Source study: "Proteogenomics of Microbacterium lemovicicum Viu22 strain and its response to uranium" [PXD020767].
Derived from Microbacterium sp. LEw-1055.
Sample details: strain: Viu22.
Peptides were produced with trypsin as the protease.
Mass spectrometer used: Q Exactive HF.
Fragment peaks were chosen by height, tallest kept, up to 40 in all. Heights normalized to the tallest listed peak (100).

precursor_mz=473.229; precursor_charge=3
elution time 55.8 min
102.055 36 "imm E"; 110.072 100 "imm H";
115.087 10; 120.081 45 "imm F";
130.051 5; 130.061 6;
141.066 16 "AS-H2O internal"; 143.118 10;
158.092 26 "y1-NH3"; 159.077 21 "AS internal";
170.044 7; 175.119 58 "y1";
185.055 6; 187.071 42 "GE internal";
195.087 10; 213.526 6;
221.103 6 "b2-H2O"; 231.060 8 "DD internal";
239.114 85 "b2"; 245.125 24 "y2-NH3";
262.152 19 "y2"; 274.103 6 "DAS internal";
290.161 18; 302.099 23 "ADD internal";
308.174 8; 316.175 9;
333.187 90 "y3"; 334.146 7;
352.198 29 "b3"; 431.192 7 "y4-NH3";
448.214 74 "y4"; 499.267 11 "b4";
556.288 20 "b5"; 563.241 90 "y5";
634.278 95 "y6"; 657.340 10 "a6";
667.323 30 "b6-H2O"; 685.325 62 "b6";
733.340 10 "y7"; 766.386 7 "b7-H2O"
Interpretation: HTIFGEVADDASR (prob. 99%)
PTMs: none; Share of listed intensity explained: 91%; Bonds covered: 11 of 12; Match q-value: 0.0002; Order not shown by the fragments: H1-T2